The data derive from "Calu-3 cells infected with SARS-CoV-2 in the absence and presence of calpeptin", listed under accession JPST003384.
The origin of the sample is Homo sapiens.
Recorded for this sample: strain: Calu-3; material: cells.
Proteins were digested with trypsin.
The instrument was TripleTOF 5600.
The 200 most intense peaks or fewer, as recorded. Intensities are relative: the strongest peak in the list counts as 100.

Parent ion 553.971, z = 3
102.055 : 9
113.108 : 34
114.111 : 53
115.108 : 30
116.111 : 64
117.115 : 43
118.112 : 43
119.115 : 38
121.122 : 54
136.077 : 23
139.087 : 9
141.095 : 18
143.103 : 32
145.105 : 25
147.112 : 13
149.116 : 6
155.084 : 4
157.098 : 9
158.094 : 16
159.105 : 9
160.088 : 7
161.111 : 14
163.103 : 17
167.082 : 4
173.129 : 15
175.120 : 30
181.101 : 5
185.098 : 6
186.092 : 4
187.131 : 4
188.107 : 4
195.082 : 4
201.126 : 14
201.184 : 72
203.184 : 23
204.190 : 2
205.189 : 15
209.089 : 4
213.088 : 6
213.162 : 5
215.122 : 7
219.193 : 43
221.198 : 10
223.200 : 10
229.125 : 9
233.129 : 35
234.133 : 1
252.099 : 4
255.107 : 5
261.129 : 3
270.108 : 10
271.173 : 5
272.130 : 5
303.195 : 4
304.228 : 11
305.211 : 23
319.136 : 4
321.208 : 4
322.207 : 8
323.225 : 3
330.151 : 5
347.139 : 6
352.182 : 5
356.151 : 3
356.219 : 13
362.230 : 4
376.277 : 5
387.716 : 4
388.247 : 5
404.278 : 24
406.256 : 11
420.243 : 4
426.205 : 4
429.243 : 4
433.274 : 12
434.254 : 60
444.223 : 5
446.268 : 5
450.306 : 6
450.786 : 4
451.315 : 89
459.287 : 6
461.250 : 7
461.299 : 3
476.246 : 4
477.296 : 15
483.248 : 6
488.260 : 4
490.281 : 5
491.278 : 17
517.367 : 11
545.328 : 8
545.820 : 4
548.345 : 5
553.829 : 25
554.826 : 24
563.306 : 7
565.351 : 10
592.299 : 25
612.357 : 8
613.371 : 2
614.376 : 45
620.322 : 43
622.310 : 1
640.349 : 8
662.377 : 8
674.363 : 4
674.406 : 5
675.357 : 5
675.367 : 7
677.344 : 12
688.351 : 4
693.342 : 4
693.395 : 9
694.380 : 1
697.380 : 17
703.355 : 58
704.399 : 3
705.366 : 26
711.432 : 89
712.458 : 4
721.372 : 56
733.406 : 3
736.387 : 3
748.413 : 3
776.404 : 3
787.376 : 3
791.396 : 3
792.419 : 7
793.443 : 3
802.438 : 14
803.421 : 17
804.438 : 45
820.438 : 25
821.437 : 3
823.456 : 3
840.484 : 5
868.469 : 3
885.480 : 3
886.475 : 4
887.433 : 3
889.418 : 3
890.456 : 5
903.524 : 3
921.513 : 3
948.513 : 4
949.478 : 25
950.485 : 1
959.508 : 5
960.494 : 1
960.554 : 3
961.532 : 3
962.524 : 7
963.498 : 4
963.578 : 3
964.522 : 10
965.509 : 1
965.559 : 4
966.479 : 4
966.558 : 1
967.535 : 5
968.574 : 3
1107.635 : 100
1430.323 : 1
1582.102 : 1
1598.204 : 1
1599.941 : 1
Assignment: [iTRAQ8plex]-EGETVEPYK[iTRAQ8plex] (prob. 99%)
Elemental formula: C60[13C]14H118N16[15N]2O24
Backbone bonds with an ion: 8 of 8
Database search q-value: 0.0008
Protein: ATP-dependent RNA helicase A (DHX9, Q08211)
Organism: Homo sapiens
Precursor neutral mass: 1658.891 Da
Stretches of unproven order: none
Marked peaks:
immonium E: 102.055
tag reporter: 113.108
tag reporter: 114.111
tag reporter: 115.108
tag reporter: 116.111
tag reporter: 117.115
tag reporter: 118.112
tag reporter: 119.115
tag reporter: 121.122
immonium Y: 136.077
cleaved tag: 305.211
y3^2: 356.219
a1: 406.256
b1: 434.254
y1: 451.315
b2: 491.278
y2: 614.376
b3: 620.322
b4-18: 703.355
y3: 711.432
b4: 721.372
b5-18: 802.438
b5: 820.438
b5+i: 821.437
y4-17: 823.456
y4: 840.484
b6: 949.478
b6+i: 950.485